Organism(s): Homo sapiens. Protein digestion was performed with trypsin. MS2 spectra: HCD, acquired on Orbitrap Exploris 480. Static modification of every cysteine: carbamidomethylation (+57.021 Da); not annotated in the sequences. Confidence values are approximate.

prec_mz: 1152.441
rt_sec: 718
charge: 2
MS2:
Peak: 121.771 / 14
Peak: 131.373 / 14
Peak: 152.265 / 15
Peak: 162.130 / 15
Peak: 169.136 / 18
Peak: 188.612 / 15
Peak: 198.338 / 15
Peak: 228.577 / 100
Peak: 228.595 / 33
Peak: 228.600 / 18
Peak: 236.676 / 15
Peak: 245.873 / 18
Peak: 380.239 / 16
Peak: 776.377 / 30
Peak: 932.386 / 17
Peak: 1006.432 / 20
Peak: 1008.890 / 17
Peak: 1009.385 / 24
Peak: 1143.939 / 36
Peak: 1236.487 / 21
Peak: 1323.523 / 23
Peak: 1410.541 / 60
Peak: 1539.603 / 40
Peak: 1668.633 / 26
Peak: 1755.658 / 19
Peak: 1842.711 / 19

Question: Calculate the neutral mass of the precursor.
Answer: It is 2302.867 Da, since (m/z − 1.00728) × 2 gives that value.

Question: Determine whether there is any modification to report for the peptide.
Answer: Negative.

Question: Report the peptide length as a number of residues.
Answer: A total of 21 residues.

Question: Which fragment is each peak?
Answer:
m/z 776.377: y6
m/z 1006.432: y8
m/z 1008.890: y18^2
m/z 1009.385: y18^2+i
m/z 1143.939: parent-17^2
m/z 1236.487: y10
m/z 1323.523: y11
m/z 1410.541: y12
m/z 1539.603: y13
m/z 1668.633: y14
m/z 1755.658: y15
m/z 1842.711: y16

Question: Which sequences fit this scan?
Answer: ASESSSSEESSDDDDEEDQKK [0.99]

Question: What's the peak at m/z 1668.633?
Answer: At m/z 1668.633: y14, corresponding to the last 14 residues (EESSDDDDEEDQKK), charge 1+.

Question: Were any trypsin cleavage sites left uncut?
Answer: 1, located after K20.

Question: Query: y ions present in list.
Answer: y6, y8, y10, y11, y12, y13, y14, y15, y16 and y18.

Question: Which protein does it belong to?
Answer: Nucleolar and coiled-body phosphoprotein 1 (NOLC1, Q14978), residues 123 to 143.